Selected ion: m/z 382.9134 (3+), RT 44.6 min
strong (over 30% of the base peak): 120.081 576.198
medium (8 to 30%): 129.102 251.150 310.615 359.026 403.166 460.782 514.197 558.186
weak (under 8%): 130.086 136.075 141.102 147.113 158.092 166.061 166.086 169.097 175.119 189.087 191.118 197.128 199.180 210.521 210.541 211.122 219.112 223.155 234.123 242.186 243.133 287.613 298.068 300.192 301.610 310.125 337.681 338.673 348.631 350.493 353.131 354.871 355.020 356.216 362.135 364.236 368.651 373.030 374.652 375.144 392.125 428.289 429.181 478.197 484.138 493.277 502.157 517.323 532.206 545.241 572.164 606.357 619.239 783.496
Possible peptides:
  LIHLEIKPAI: 80%
Neutral mass: 1145.718 Da
Ions assigned:
199.180 a2
300.192 y3
364.236 b3
428.289 y4
460.782 y8^2
517.323 y9^2
606.357 b5
783.496 y7

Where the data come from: Biological source: Homo sapiens. The sample: strain: HBMEC (human brain microvascular endothelial cells). The digesting enzyme was trypsin. Note that the data were acquired on Q Exactive HF with HCD fragmentation.